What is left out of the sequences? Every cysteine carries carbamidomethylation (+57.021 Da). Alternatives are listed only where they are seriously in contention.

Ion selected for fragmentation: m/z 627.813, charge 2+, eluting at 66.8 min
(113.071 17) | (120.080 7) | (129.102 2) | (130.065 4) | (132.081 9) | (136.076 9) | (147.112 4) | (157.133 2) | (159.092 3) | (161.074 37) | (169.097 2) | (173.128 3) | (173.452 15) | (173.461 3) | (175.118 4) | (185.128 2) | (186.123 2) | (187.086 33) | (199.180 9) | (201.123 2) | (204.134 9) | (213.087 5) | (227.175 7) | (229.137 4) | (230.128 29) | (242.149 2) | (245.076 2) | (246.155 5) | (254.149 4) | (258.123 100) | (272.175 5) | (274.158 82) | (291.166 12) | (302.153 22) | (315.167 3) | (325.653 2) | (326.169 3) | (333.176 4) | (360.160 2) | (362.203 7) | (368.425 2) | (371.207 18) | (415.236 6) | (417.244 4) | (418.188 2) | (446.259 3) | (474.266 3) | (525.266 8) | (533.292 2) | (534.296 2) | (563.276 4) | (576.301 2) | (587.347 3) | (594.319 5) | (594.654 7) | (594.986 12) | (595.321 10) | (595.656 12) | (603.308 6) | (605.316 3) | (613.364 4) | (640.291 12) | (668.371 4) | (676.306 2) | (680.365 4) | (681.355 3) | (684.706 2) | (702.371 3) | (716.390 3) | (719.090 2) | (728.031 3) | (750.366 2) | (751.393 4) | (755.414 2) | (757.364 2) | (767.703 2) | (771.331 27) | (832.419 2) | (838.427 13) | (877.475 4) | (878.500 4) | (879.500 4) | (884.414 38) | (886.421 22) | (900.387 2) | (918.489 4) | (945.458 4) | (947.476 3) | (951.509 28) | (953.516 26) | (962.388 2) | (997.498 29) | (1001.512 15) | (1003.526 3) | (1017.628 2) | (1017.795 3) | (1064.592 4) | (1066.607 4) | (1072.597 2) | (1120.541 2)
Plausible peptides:
- AWILMDYASGK	99%
Modified residues: none
Matched intensity: 35%
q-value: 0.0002
Protein match: D-alanyl-D-alanine carboxypeptidase DacC (dacC, P08506)
Position in protein: 41-51
Organism: Escherichia coli
Observed mass: 1253.611 Da
Order not fixed by the main ion series: A1-W2
Ions assigned:
b2+	258.123
y8+	884.414
y9+	997.498
a2+	230.128
y7+	771.331
b3+	371.207
y6+	640.291
y3+	291.166
Imm-Y	136.076
y2+	204.134
y5+	525.266
y4+	362.203
y1+	147.112
Imm-W	159.092
y2-H2O+	186.123
y1-H2O+	129.102
internal-LMD	360.160

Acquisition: The specimen is from Escherichia coli. Sample conditions: material: cells; medium: M9 minimal medium with glucose; extract: TCA-acetone protein extract, FASP tryptic digest; treatment: 13C-glucose labelling; dose: 5% 13C atom abundance. Proteolytic enzyme: trypsin. Instrument: Orbitrap Fusion, HCD.